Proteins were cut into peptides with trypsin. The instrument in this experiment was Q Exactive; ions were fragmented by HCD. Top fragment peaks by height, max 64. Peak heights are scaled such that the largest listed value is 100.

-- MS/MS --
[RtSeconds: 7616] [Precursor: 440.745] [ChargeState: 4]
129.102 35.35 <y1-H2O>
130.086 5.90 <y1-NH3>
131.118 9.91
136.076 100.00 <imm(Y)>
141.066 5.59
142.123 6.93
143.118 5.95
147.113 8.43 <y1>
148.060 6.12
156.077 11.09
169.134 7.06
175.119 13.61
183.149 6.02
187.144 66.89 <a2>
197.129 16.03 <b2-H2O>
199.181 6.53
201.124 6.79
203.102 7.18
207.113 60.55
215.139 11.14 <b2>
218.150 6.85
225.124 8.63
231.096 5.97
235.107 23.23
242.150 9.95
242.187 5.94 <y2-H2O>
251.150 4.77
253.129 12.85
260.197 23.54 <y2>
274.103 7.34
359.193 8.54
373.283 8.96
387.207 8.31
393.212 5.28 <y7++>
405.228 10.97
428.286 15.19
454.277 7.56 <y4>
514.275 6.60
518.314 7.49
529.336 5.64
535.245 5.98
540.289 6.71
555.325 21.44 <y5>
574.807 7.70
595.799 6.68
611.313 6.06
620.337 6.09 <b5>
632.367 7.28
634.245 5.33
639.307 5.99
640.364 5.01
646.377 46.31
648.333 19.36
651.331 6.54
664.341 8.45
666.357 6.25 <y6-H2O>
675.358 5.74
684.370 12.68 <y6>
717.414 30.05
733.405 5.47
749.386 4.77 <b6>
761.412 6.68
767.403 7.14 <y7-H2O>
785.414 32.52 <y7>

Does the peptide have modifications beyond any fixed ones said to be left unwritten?
Nope.

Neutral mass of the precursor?
1758.951 Da, calculated as (m/z − 1.00728) × 4.

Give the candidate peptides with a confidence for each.
TINKYELITETGHLK
Confidence: near certain, 99%

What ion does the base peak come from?
You are looking at imm(Y) at m/z 136.076, which corresponds to the immonium ion of tyrosine.

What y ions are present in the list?
y1, y2, y4, y5, y6 and y7.